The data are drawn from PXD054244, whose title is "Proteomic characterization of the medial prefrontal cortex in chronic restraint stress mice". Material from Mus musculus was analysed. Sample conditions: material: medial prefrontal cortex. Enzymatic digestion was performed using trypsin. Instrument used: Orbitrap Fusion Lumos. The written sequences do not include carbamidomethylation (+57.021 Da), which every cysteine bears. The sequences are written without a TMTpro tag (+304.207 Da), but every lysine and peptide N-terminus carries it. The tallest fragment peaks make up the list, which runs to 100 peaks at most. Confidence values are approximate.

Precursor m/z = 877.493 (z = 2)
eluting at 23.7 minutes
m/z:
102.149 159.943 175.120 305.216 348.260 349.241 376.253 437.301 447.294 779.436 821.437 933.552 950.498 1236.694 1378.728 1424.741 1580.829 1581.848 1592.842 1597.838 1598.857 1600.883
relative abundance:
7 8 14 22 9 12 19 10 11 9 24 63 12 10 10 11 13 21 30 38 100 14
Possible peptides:
1. AAASTDYYKR | very likely
Mods: only the fixed ones
Formula: C66[13C]14H126N16[15N]4O23
Theoretical neutral mass: 1752.9656 Da
Intensity explained: 37%
Bonds covered: 4 of 9
Protein's organism: Mus musculus
Observed mass: 1752.971 Da
Residues the ladder does not order: A3-D6, Y7-K9
Peak annotations:
- 175.120: y1
- 305.216: tag ion
- 348.260: a1
- 376.253: b1
- 447.294: b2
- 821.437: b6
- 933.552: y4
- 1378.728: y9